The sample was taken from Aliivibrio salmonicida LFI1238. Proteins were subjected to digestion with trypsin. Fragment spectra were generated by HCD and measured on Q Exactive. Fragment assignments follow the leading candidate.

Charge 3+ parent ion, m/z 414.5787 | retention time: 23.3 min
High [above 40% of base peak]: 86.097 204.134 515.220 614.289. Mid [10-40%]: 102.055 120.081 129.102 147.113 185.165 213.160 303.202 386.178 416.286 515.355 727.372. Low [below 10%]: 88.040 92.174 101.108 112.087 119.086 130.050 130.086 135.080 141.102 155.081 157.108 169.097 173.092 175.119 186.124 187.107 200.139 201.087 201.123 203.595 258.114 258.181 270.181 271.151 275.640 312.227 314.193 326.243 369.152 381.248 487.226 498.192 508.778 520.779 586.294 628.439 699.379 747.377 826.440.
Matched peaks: {"y1": 147.113, "y2": 204.134, "y3": 303.202, "y4": 416.286, "y5": 515.355, "y5^2": 258.181, "y6": 628.439, "b2": 271.151, "b3": 386.178, "b4": 515.220, "b4^2": 258.114, "b5": 614.289, "b6": 727.372, "b7": 826.440, "y1-18": 129.102, "y1-17": 130.086, "y2-18": 186.124, "y2-17": 187.107, "b3-17": 369.152, "b4-17": 498.192, "a4": 487.226, "a5": 586.294, "a6": 699.379, "int. VI-28": 185.165, "int. VI": 213.160, "int. LVG": 270.181, "int. VIV": 312.227, "int. IVL": 326.243, "immonium L/I": 86.097, "immonium D": 88.040, "immonium K": 101.108, "immonium E": 102.055, "immonium R-17": 112.087}
Leading candidate: RNDEVIVLVGK (99%)
Modified residues: none; Formula: C54H96N16O17; Precursor error: +0.3 ppm; Explained intensity: 90%; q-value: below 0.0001; Source protein: Large ribosomal subunit protein uL24 (rplX, B6EPT6); Location: 7-17; Protein's organism: Aliivibrio salmonicida; Order not shown by the fragments: R1-N2